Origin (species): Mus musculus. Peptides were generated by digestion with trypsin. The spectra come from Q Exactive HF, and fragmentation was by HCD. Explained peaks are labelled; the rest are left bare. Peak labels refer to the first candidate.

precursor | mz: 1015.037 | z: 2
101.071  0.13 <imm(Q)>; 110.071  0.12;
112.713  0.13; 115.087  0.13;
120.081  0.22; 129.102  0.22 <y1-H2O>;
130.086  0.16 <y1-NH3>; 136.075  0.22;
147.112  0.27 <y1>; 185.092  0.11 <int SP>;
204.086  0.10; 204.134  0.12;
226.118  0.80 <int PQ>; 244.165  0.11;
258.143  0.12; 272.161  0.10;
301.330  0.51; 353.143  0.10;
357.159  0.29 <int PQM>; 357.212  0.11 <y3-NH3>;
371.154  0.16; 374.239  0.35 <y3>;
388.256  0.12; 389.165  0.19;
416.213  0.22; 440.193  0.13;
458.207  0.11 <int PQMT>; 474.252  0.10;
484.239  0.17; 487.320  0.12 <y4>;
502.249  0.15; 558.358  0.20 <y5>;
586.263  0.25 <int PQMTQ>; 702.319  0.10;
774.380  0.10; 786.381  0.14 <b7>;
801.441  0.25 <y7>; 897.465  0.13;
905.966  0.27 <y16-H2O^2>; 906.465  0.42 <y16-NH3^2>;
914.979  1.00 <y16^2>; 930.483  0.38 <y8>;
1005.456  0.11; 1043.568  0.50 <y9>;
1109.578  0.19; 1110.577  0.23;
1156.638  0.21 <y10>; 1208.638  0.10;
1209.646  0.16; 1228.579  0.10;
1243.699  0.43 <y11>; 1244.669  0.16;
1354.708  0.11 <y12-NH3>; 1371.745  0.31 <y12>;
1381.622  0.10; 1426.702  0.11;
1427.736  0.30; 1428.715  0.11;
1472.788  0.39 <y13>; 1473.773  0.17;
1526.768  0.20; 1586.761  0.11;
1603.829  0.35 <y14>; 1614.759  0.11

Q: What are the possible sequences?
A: LSPQMTQSLLENEALNLK - 99%

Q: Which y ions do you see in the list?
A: y1, y3, y4, y5, y7, y8, y9, y10, y11, y12, y13, y14 and y16.

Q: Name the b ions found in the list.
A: b7.

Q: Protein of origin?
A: Netrin receptor UNC5C (Unc5c, O08747), residues 501 to 518.

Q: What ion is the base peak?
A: That's y16^2 at m/z 914.979, in other words the last 16 residues (PQMTQSLLENEALNLK), charge 2+.